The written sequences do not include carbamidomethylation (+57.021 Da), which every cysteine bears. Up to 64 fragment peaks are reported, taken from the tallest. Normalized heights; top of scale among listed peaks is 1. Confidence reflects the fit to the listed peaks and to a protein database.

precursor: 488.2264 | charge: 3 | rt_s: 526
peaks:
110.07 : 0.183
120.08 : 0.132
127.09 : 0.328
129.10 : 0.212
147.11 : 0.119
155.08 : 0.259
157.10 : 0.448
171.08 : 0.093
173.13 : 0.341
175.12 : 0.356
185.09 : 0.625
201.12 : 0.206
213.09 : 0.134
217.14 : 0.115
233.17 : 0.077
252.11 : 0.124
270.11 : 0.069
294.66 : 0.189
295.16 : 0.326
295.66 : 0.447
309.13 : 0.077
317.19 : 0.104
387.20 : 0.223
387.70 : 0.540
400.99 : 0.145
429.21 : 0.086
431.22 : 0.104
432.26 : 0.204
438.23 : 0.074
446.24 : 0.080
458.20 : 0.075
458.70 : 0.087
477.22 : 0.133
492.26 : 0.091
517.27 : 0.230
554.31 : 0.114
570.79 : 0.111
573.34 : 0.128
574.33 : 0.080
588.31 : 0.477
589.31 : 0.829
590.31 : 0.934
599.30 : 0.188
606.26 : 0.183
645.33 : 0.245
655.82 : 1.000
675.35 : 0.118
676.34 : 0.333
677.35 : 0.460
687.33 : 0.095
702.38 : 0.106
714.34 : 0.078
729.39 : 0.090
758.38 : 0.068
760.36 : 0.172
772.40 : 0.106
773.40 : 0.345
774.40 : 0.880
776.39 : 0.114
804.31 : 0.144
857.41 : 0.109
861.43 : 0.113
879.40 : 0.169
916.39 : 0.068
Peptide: HNGPAEPDGAAEAAR
Reliability: 99%
Runners-up: none in contention
Elemental formula: C59H91N21O23
Calculated monoisotopic mass: 1461.6597 Da
Precursor error: -1.6 ppm
Matched intensity: 18%
Cleavages seen: 11 of 14
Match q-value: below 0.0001
Species: Bos taurus
Measured neutral mass: 1461.657 Da
Order not fixed by the main ion series: H1-N2, P4-A5
Fragment assignments:
| m/z | ion |
|---|---|
| 110.07 | immonium H |
| 175.12 | y1 |
| 252.11 | b2 |
| 294.66 | y6^2 |
| 309.13 | b3 |
| 317.19 | y3 |
| 429.21 | y9^2 |
| 446.24 | y4 |
| 477.22 | b5 |
| 517.27 | y5 |
| 588.31 | y6 |
| 606.26 | b6 |
| 645.33 | y7 |
| 760.36 | y8 |
| 857.41 | y9 |

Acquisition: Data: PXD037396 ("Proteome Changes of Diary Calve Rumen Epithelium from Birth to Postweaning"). The sample was sourced from Bos taurus. Enzyme: trypsin. Peptides were fragmented with HCD and the spectra were recorded on Q Exactive HF.